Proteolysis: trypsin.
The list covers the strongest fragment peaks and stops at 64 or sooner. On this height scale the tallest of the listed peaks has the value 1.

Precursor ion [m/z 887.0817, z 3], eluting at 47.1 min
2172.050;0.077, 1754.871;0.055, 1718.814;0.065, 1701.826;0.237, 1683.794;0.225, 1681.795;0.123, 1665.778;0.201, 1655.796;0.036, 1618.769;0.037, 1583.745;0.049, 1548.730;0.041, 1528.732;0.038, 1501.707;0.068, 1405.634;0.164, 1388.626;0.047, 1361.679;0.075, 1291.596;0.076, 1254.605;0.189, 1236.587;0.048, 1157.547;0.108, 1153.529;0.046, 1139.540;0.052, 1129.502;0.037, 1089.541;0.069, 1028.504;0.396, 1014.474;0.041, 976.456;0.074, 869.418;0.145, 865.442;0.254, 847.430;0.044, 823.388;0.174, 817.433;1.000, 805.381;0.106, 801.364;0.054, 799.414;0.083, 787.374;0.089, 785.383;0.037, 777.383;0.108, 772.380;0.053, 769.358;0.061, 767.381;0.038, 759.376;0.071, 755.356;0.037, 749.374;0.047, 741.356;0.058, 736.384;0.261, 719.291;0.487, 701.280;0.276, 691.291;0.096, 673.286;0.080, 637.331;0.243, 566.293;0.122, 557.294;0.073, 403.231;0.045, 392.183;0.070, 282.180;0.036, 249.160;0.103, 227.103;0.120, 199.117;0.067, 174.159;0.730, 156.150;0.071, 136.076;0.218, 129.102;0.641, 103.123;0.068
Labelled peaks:
ion	m/z
imm. Y	136.076
a2	249.160
b3	392.183
y3	403.231
y4	566.293
y5	637.331
y7-H2O	847.430
y7	865.442
b8	976.456
y8	1028.504
b9	1089.541
y9-H2O	1139.540
y9	1157.547
y10-H2O	1236.587
y10	1254.605
b11	1291.596
b12-NH3	1388.626
b12	1405.634
y14-H2O	1665.778
y14	1683.794
Potential peptides:
1. LYDVNAHYLSDNPEYEVAYLDR, almost certain
Modifications: none; Chemical formula: C120H171N29O40; Calculated mass: 2658.2238 Da; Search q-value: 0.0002; Precursor neutral mass: 2658.223 Da